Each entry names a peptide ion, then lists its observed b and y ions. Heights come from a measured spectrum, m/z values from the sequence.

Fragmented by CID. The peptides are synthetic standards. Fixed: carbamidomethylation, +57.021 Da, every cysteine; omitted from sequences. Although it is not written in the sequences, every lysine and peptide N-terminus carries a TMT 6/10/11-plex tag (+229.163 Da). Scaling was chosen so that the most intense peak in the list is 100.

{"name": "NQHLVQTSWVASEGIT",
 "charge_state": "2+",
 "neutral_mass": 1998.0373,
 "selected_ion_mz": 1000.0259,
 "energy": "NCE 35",
 "masses": [472.272,506.246,569.314,577.283,609.331,662.354,676.351,711.888,722.415,747.407,764.394,790.923,821.483,828.423,855.444,862.430,883.955,940.497,949.542,1050.589,1137.621,1178.569,1277.637,1323.701,1422.769,1493.806],
 "heights": [2,1,4,2,5,8,2,33,11,21,2,7,20,4,12,6,100,50,17,5,4,2,1,6,13,6],
 "assignment": ["b2","y5","b8(2+)","y6","b3","b9(2+)","y7","b10(2+)","b4","b11(2+)","y14(2+)","b12(2+)","b5","y15(2+)","b13(2+)","y8","b14(2+)","b15(2+)","b6","b7","b8","y11","y12","b9","b10","b11"]}

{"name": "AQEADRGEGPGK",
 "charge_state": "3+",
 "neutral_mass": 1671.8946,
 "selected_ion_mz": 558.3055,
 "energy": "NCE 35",
 "masses": [188.642,265.679,294.189,301.207,358.711,376.276,387.221,429.266,433.297,450.740,465.272,479.251,522.785,530.350,543.773,572.283,587.371,620.810,622.825,629.346,649.320,686.855,716.414,744.373,773.435,900.474,929.537,957.495,1086.538],
 "heights": [2,11,9,14,2,18,3,20,22,45,98,10,21,65,100,12,90,4,11,19,4,20,5,64,43,3,5,3,2],
 "assignment": ["y1(2+)","y3(2+)","y4(2+)","b1","y5(2+)","y1","y6(2+)","b2","y2","b6(2+)","y7(2+)","b7(2+)","y8(2+)","y3","b8(2+)","b9(2+)","y4","b10(2+)","y10(2+)","b4","b11(2+)","y11(2+)","y5","b5","y6","b6","y7","b7","b8"]}

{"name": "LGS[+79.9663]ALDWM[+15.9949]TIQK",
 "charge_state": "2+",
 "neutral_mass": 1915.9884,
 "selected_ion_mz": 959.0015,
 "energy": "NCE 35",
 "masses": [343.254,376.276,400.276,504.334,567.274,583.807,617.418,638.311,718.466,751.395,759.367,787.878,865.501,866.422,1051.581,1052.502,1166.608,1199.537,1279.692,1350.729,1413.669,1517.727,1541.727,1574.749],
 "heights": [9,23,9,24,2,2,10,3,17,21,4,4,55,79,100,48,25,6,10,36,4,3,9,2],
 "assignment": ["b1","y1","b2","y2","b3","y7(2+)","y3","b4","y4","b5","y10(2+)","y11(2+)","y5","b6","y6","b7","y7","b8","y8","y9","b10","y10","b11","y11"]}

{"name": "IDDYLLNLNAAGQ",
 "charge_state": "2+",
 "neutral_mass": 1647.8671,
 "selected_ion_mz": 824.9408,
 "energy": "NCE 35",
 "masses": [275.135,343.254,346.172,460.215,573.299,736.371,800.426,849.456,913.510,962.540,1076.583,1189.667,1191.600,1303.710,1306.627,1374.747,1445.784,1502.805],
 "heights": [11,11,11,26,58,21,32,47,16,100,42,68,5,32,5,42,37,16],
 "assignment": ["y3","b1","y4","y5","y6","b4","y8","b5","y9","b6","b7","b8","y11","b9","y12","b10","b11","b12"]}

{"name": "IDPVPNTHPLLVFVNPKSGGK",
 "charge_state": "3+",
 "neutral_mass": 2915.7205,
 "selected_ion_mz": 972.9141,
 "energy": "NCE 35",
 "masses": [343.254,376.276,433.297,458.281,490.319,516.334,552.306,555.334,573.356,577.351,600.832,622.890,654.402,657.374,696.424,713.916,745.958,763.451,802.500,836.985,859.042,865.498,886.519,907.569,934.609,943.541,992.067,1026.622,1031.661,1083.644,1103.605,1132.170,1145.704,1170.696,1181.704,1200.657,1214.212,1230.231,1242.723,1244.773,1271.233,1287.744,1313.741,1391.841,1426.826,1490.910,1525.894,1603.994,1717.078,1772.031,1814.130,1886.074],
 "heights": [5,7,1,46,3,9,5,3,6,5,3,4,19,16,5,15,2,23,3,11,6,4,14,23,5,18,1,3,23,1,12,47,21,5,2,1,2,100,2,9,4,12,1,17,2,6,1,3,1,1,6,2],
 "assignment": ["b1","y1","y2","b2","y3","y6(2+)","b8(2+)","b3","y7(2+)","y4","b9(2+)","y8(2+)","b4","b10(2+)","y9(2+)","b11(2+)","y10(2+)","b12(2+)","y11(2+)","b13(2+)","y12(2+)","b6","b14(2+)","y13(2+)","y5","b15(2+)","b16(2+)","y15(2+)","y6","y16(2+)","b8","y17(2+)","y7","b17(2+)","y18(2+)","b9","b18(2+)","y19(2+)","b19(2+)","y8","b20(2+)","y20(2+)","b10","y9","b11","y10","b12","y11","y12","b14","y13","b15"]}